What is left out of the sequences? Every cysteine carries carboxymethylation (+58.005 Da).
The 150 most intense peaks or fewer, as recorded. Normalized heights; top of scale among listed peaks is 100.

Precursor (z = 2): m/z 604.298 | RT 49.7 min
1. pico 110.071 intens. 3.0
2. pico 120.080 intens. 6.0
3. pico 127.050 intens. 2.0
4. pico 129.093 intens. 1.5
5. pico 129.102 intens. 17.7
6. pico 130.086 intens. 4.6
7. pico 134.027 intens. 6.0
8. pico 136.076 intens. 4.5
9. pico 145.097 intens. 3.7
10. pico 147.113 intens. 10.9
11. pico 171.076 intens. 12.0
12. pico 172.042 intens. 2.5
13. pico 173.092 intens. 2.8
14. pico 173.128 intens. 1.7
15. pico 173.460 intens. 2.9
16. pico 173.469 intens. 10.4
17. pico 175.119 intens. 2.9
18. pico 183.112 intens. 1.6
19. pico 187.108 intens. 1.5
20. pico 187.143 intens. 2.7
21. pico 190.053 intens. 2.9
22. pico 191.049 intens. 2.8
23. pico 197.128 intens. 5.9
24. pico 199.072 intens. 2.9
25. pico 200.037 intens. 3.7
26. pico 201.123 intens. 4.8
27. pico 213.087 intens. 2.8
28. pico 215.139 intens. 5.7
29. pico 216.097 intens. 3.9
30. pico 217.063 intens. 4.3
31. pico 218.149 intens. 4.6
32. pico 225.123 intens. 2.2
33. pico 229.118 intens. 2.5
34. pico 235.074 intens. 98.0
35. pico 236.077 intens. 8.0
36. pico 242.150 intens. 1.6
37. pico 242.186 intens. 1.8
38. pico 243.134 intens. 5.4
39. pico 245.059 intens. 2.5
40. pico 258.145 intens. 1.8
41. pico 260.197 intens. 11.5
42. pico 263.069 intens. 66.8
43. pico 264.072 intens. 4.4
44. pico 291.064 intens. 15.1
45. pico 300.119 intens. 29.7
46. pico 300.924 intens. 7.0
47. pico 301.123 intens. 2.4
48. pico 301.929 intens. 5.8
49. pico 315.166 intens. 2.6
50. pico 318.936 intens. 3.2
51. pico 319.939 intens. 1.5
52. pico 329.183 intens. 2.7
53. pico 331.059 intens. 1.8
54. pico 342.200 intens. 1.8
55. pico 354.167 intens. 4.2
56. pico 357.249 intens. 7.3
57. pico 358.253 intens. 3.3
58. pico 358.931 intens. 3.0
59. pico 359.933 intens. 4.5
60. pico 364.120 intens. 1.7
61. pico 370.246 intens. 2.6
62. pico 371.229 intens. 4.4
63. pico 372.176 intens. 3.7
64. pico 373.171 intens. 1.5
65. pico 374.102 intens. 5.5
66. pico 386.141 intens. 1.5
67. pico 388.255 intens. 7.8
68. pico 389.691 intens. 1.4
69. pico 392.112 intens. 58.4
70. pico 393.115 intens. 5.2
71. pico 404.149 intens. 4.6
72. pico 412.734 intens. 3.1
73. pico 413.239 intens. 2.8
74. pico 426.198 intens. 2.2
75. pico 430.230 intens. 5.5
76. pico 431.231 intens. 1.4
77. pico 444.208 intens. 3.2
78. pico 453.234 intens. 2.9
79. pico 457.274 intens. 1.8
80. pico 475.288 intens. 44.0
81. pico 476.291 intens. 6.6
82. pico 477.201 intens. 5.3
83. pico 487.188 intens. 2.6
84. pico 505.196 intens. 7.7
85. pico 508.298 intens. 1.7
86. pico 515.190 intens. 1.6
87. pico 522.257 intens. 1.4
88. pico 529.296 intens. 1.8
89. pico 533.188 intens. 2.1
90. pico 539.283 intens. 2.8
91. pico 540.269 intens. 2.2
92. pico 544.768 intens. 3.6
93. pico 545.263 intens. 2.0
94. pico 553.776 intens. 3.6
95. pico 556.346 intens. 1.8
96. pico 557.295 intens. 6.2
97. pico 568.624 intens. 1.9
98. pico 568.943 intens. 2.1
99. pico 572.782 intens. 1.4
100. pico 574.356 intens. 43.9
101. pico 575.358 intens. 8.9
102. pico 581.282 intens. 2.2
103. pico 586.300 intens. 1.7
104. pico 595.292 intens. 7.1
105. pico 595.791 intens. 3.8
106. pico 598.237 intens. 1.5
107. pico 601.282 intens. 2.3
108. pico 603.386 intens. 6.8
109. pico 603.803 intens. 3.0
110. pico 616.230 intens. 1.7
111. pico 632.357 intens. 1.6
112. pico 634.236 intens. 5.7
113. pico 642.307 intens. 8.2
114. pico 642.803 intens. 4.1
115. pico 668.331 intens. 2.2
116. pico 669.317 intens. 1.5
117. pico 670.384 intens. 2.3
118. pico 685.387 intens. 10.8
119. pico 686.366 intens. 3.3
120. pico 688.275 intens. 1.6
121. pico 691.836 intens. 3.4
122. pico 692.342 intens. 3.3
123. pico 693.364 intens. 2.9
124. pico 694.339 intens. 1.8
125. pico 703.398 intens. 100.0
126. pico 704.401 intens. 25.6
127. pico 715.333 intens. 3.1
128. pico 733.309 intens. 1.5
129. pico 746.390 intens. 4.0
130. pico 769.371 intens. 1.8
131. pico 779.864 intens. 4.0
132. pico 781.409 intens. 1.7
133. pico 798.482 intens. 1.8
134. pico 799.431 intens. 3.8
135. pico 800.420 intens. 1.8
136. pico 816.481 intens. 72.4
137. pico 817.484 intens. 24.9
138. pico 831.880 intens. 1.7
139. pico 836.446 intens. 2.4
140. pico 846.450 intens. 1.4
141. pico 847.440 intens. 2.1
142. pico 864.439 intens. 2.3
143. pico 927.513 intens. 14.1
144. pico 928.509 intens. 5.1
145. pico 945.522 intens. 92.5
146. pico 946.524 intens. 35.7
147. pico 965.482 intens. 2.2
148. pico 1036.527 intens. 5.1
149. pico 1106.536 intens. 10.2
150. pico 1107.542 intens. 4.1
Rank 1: TCEIEVSQLK
Match probability: 0.99
Other contenders: nothing close
PTMs: only the fixed ones
Elemental formula: C50H86N12O20S
Calculated mass: 1206.5802 Da
Share of listed intensity explained: 76%
Cleavages seen: 9 of 9
Observed mass: 1206.581 Da
Ion assignments: {"147.113": "y1", "260.197": "y2", "388.255": "y3", "475.288": "y4", "574.356": "y5", "703.398": "y6", "816.481": "y7", "945.522": "y8", "1106.536": "y9", "553.776": "y9 2+", "263.069": "b2", "392.112": "b3", "505.196": "b4", "634.236": "b5", "733.309": "b6", "129.102": "y1-H2O", "130.086": "y1-NH3", "242.186": "y2-H2O", "370.246": "y3-H2O", "371.229": "y3-NH3", "457.274": "y4-H2O", "556.346": "y5-H2O", "685.387": "y6-H2O", "686.366": "y6-NH3", "927.513": "y8-H2O", "544.768": "y9-H2O 2+", "545.263": "y9-NH3 2+", "245.059": "b2-H2O", "374.102": "b3-H2O", "487.188": "b4-H2O", "616.230": "b5-H2O", "235.074": "a2", "364.120": "a3", "477.201": "a4", "595.292": "parent-H2O 2+", "187.108": "int(VS)", "201.123": "int(EV-CO)", "215.139": "int(EI-CO)", "216.097": "int(SQ)", "225.123": "int(EI-H2O)", "229.118": "int(EV)", "242.150": "int(QL)", "243.134": "int(EI)", "291.064": "int(CE)", "315.166": "int(VSQ)", "329.183": "int(SQL)", "342.200": "int(IEV)", "354.167": "int(EIE-H2O)", "372.176": "int(EIE)", "386.141": "int(CEI-H2O)", "404.149": "int(CEI)", "444.208": "int(EVSQ)", "533.188": "int(CEIE)", "236.077": "a2 isotope", "264.072": "b2 isotope", "393.115": "b3 isotope", "476.291": "y4 isotope", "575.358": "y5 isotope", "595.791": "parent-H2O 2+ isotope", "704.401": "y6 isotope", "817.484": "y7 isotope", "928.509": "y8-H2O isotope", "946.524": "y8 isotope", "1107.542": "y9 isotope"}

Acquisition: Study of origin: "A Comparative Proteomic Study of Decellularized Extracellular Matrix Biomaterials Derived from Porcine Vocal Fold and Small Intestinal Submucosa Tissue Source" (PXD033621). organism=Sus scrofa. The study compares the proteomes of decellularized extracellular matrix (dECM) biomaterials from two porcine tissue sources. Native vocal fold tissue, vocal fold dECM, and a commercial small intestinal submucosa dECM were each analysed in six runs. Recorded for this sample: material: vocal fold; treatment: native (not decellularized). The digestion used trypsin. Recorded on Orbitrap Fusion.